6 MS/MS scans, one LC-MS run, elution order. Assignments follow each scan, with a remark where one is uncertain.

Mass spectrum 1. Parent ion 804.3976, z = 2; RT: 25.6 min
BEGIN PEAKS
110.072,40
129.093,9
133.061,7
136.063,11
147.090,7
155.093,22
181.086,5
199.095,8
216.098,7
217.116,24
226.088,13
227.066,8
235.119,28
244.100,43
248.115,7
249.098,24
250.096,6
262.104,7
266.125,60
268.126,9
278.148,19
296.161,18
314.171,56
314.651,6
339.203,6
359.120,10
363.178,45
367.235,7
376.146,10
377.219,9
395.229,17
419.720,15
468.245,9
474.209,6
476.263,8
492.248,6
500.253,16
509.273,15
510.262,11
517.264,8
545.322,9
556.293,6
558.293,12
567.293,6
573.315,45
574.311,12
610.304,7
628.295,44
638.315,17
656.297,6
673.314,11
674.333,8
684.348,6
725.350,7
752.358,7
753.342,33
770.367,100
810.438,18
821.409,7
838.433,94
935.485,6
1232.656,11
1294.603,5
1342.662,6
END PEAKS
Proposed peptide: none found

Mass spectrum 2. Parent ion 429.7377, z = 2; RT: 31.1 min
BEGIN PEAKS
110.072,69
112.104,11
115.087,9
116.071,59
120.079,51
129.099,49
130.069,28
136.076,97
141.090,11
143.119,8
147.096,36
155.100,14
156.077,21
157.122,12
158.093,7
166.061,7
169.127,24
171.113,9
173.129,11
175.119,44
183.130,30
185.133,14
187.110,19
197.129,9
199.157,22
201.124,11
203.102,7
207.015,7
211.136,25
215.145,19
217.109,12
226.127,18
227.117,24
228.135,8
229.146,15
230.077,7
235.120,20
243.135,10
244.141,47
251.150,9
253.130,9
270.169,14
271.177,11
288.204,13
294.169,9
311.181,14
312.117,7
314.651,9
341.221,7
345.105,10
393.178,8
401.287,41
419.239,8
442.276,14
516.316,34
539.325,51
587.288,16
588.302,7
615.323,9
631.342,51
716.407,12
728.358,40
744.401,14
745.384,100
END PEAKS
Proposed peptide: INDDIIR
Probability: 98%
Bonds covered: 6 of 6; Organism: Enterococcus faecalis; Order taken from the database: none
Explained peaks: y6 745.384; y5 631.342; y1 175.119; y3 401.287; y6-NH3 728.358; y4 516.316; y2 288.204; y2-NH3 271.177; internal NDD 345.105; b2 228.135; y1-NH3 158.093

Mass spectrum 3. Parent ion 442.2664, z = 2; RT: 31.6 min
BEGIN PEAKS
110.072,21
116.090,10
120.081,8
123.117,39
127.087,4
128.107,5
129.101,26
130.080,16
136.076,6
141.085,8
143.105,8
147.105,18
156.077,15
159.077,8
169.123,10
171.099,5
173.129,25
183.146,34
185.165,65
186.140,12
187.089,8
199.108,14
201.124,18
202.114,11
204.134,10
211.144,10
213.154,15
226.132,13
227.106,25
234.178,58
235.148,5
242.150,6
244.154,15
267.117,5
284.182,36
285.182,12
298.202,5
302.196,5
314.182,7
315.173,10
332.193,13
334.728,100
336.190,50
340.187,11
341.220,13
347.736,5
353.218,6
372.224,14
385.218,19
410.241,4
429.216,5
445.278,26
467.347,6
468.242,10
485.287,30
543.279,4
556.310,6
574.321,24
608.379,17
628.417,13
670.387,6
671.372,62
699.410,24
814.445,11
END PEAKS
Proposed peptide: not identified

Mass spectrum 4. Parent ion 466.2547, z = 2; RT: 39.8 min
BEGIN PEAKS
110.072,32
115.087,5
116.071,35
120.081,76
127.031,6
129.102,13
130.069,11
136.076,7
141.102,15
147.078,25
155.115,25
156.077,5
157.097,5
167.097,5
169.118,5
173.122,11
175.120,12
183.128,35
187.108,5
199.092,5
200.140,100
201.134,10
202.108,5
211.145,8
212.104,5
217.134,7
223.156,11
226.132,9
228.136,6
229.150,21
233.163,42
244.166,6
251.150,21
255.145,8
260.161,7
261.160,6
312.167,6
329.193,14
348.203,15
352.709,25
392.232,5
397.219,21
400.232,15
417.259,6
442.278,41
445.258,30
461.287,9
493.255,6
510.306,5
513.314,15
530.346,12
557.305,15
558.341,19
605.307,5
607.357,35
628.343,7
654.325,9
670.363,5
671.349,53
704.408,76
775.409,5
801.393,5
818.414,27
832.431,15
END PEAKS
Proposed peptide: LFNDLGPR
Probability: 98%
Bonds covered: 6 of 7; Organism: Enterococcus faecalis; Order taken from the database: G6-P7
Explained peaks: immonium F 120.081; y6 671.349; a2 233.163; y4 442.278; y7 818.414; y5 557.305; y3 329.193; y1 175.120; y6-NH3 654.325; y2-NH3 255.145; b2 261.160; y3-NH3 312.167; y7-NH3 801.393

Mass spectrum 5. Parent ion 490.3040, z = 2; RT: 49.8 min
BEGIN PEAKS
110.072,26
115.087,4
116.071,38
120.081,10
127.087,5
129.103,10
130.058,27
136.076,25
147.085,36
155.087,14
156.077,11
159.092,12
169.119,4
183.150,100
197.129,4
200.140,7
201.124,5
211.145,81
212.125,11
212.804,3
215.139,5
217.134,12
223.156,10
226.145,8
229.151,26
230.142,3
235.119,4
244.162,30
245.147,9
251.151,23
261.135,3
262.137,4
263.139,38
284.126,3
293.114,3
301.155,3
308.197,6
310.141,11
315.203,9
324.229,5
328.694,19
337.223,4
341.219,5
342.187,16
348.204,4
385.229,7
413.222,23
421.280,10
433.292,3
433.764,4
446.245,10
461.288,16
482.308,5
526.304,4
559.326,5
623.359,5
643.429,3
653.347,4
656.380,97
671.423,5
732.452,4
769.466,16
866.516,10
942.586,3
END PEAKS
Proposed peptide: unidentified

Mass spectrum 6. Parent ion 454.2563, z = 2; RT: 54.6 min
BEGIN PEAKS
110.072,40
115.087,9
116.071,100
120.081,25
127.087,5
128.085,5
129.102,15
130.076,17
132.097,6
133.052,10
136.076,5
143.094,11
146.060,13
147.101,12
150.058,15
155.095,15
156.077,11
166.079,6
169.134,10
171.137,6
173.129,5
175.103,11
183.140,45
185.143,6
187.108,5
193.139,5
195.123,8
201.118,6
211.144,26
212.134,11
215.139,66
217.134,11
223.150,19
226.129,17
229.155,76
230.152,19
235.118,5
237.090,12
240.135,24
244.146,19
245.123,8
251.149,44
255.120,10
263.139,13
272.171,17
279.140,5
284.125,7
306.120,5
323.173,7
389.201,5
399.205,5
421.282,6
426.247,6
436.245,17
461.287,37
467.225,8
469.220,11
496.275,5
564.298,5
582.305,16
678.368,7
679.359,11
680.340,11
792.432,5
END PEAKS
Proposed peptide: no confident match

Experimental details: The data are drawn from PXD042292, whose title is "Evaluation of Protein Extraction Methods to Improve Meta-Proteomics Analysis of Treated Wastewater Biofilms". The study compares protein extraction methods for metaproteomics of reclaimed water biofilms. Six methods (B-PER, RIPA, PreOmics, SDS, AllPrep, Urea) were tested on a mixed culture of four bacteria, and the best four were then applied to non-chlorinated and chlorinated treated wastewater effluent biofilms. Digestion protease: trypsin. Instrument of acquisition: Q Exactive HF.